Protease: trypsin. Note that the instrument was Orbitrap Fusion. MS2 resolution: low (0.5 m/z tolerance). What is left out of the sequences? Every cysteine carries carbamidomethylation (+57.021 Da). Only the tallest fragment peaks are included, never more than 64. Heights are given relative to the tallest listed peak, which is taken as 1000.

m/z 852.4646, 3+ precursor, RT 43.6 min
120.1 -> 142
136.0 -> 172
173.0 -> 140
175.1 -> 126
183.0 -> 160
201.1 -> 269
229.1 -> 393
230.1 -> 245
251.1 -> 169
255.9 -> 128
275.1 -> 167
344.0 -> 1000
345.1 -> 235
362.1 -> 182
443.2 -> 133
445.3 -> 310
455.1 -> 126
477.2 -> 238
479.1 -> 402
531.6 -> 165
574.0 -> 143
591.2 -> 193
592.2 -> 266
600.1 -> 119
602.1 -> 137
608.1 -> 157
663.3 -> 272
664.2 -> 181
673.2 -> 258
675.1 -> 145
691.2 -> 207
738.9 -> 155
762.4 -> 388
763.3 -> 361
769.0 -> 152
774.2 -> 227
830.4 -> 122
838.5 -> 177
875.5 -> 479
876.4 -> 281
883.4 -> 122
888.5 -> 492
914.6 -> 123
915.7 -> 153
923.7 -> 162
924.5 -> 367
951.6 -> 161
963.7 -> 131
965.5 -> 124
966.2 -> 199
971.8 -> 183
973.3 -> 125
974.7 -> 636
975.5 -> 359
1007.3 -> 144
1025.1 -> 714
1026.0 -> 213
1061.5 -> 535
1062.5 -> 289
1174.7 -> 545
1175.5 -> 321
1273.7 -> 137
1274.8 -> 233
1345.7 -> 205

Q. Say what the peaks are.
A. 120.1 is immonium F | 136.0 is immonium Y | 201.1 is a2 | 229.1 is b2 | 275.1 is y2 | 344.0 is b3 | 445.3 is y4 | 479.1 is a4 | 592.2 is y5 | 608.1 is b5 | 663.3 is y6 | 673.2 is y13^2 | 691.2 is b6-18 or b13^2 | 738.9 is y14^2 or b14-18^2 | 762.4 is y7 | 774.2 is y15^2 | 838.5 is y16^2 | 875.5 is y8 | 876.4 is y8 M+1 | 888.5 is y17^2 | 924.5 is y18^2 | 965.5 is y19-18^2 | 974.7 is y19^2 or y9 | 1025.1 is y20^2 | 1061.5 is y10 | 1062.5 is y10 M+1 | 1174.7 is y11 | 1175.5 is y11 M+1 | 1273.7 is y12

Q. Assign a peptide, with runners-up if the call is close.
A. LDDYTTATQAMAVLSVLVAFGLKK (prob. 99%)

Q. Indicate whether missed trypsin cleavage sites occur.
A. missed=1; after K23.

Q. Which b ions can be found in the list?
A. b2, b3 and b5.

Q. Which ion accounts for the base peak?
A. Assignment for m/z 344.0: b3, i.e. the first 3 residues (LDD), charge 1+.

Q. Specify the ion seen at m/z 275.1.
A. The peak at m/z 275.1 belongs to y2, i.e. the last 2 residues (KK), charge 1+.